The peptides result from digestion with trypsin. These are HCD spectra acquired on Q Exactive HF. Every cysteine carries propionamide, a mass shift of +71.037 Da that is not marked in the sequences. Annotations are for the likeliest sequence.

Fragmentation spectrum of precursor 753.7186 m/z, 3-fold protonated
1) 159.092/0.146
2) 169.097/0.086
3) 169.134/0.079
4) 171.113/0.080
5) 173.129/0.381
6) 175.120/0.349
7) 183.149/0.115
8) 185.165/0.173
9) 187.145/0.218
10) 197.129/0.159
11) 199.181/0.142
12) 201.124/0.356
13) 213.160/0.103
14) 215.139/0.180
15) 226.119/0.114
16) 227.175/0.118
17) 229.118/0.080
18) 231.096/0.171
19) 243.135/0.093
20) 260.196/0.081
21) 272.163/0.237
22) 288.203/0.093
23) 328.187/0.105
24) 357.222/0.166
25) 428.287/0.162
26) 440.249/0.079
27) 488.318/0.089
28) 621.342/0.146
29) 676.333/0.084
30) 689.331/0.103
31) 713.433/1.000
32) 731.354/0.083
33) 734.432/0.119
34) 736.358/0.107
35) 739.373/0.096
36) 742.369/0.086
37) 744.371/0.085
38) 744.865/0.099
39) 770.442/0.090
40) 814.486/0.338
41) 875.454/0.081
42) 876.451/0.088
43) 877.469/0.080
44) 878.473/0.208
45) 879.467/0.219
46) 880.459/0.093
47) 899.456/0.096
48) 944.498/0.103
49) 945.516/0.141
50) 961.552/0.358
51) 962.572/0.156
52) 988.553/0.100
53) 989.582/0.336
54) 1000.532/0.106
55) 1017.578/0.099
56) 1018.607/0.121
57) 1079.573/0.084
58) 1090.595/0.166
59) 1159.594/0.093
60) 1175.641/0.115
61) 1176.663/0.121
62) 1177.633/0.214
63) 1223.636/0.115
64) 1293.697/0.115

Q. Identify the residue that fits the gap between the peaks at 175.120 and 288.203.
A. That is a gap of 113.083, so it matches leucine or isoleucine (L/I) (residue mass 113.084).

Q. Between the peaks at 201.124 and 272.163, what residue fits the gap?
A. The two peaks differ by 71.039; this matches alanine (A), residue mass 71.037.

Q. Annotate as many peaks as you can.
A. a2 = 173.129; y1 = 175.120; b2 = 201.124; b3 = 272.163; y2 = 288.203; y6++ = 357.222; y4 = 488.318; y6 = 713.433; y7 = 814.486; y16-H2O++ = 876.451; y8 = 961.552; y9 = 1090.595; y10-H2O = 1159.594; y10 = 1177.633

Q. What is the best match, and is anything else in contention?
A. SLAMSVTTSGFSEFTPQSILR (firm, 99%)

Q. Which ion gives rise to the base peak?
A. Peak m/z 713.433 -> y6: the last 6 residues (PQSILR), charge 1+.

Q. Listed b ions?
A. b2 and b3.

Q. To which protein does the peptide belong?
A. Protein ELYS (AHCTF1, Q8WYP5), residues 1184 to 1204.

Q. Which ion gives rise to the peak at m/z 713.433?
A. Identity of m/z 713.433: y6 - the last 6 residues (PQSILR), charge 1+.